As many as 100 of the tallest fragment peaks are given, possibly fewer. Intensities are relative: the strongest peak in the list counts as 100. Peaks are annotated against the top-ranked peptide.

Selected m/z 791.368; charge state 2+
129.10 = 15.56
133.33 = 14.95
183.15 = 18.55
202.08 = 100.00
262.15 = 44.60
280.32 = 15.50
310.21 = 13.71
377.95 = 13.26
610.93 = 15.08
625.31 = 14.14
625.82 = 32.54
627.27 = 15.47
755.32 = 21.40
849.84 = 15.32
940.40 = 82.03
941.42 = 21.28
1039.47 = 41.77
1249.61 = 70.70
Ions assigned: 262.15 y2 +SR; 627.27 y5 +SYD; 755.32 y6 +Q; 940.40 y8 +NA; 1039.47 y9 +V; 1249.61 y11 +PL; 625.31 y11 2+; 202.08 b2 +SN
Possible identities:
  SNMPLVNAQSYDSR (0.90)
Modified residues: none
Chemical formula: C65H104N20O24S
Explained intensity: 69%
Backbone bonds with an ion: 7 of 13
Protein match: YhbB (BATR1942_02055, A0ABM5LU77)
Protein positions: 277-290
Organism: Bacillus atrophaeus
Order not shown by the fragments: S1-N2, P4-L5, N7-A8, S10-D12, S13-R14

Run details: Taxonomy: Bacillus atrophaeus ATCC 9372. Proteins were subjected to digestion with trypsin. The spectra were recorded on Q Exactive HF.